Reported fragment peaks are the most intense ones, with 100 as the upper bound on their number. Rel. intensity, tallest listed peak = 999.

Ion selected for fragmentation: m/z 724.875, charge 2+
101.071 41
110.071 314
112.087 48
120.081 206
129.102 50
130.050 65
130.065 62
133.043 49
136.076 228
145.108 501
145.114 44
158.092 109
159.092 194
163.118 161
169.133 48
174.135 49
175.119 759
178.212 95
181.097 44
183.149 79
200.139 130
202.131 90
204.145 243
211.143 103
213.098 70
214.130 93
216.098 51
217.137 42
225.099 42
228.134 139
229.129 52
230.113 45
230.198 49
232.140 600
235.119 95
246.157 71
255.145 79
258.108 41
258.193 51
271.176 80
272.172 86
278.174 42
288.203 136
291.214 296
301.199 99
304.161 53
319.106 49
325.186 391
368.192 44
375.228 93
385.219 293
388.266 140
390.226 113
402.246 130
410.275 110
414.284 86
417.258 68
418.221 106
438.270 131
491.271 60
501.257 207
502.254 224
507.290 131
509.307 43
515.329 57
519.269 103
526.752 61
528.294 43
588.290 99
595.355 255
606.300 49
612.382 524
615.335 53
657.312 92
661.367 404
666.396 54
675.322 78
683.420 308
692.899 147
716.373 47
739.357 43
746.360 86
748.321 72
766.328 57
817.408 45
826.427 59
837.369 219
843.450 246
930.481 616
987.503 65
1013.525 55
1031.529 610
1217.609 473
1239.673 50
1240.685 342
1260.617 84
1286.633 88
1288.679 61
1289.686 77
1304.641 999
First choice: (itraq4)-SWTSC(cam)APLNIR
Match probability: 0.99
Mods: an iTRAQ 4-plex tag on the N-terminus and carbamidomethylation on C5 | Molecular formula: C60[13C]3H101N18[15N]O18S | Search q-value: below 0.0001 | Species: Mus musculus | Observed mass: 1447.735 Da | Order taken from the database: none
Explained peaks: 112.087 (imm(R-NH3)), 133.043 (imm(C(cam))), 145.108 (tag ion), 158.092 (y1-NH3), 159.092 (imm(W)), 175.119 (y1), 183.149 (PL-CO internal), 200.139 (LN-CO internal), 204.145 (a1), 211.143 (PL internal), 228.134 (LN internal), 232.140 (b1), 271.176 (y2-NH3), 288.203 (y2), 319.106 (SC(cam)A internal), 325.186 (PLN internal), 385.219 (y3-NH3), 390.226 (a2), 402.246 (y3), 418.221 (b2), 438.270 (PLNI internal), 491.271 (a3), 501.257 (b3-H2O), 515.329 (y4), 519.269 (b3), 588.290 (b4-H2O), 595.355 (y5-NH3), 606.300 (b4), 612.382 (y5), 666.396 (y6-NH3), 683.420 (y6), 748.321 (b5-H2O), 766.328 (b5), 826.427 (y7-NH3), 837.369 (b6), 843.450 (y7), 930.481 (y8), 1013.525 (y9-H2O), 1031.529 (y9), 1217.609 (y10)

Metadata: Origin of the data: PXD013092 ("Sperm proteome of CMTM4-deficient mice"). This sample is of Mus musculus origin. Sample details: material: sperm; itraq mix: Cmtm4 knockout and wild type. The protease here was trypsin. Instrument | Q Exactive.